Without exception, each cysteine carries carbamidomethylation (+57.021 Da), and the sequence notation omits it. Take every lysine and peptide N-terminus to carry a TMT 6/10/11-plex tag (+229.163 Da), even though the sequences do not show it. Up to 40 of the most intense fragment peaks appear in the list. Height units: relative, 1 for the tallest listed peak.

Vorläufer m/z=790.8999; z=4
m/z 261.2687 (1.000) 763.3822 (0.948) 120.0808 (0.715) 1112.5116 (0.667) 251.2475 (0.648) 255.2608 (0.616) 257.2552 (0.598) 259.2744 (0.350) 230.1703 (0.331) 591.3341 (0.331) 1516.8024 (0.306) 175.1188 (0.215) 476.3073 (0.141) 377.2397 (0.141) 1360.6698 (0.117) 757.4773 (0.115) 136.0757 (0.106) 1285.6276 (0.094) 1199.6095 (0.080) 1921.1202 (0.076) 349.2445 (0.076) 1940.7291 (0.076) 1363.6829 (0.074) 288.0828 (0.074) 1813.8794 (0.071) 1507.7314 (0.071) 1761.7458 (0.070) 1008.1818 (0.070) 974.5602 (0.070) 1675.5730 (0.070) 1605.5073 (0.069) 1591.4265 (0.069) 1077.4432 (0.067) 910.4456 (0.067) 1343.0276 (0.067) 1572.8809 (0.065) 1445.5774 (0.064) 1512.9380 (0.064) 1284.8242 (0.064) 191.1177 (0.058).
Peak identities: y1 +R = 175.1188, y10 = 1516.8024, y18^2+ = 1199.6095, y20^2+ +GD = 1285.6276, b1 +F = 377.2397, b2 +V = 476.3073, b3 +D = 591.3341, b5 +GD = 763.3822, b6 +F = 910.4456, b8 +SD = 1112.5116, y4-NH3 = 757.4773, a1 = 349.2445, int. DGD = 288.0828, F immonium = 120.0808, Y immonium = 136.0757, intact tag = 230.1703
Likeliest peptide: FVDGDFSDVGGYRPCEQEVIKER (prob. 90%)
Chemical formula: C133[13C]8H216N34[15N]2O44S; Calculated monoisotopic mass: 3159.5701 Da; Precursor error: +0.1 ppm; Share of listed intensity explained: 49%; Residues whose order the peaks leave open: G4-D5, S7-D8, V9-R13, P14-E22

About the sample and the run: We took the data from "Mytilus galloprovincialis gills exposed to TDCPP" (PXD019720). Source organism: Mytilus galloprovincialis. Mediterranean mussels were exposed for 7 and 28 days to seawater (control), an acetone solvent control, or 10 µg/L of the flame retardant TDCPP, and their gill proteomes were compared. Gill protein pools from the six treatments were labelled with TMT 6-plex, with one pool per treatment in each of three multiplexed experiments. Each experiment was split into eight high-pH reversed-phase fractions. Experimental condition: run type: fraction series; material: gills; mixed conditions: control, solvent control (acetone) and TDCPP 10 µg/L at 7 and 28 days; extract: high pH reversed-phase peptide fraction; fraction: fraction 4. The enzyme used for digestion was trypsin. The mass spectrometer was LTQ Orbitrap Elite.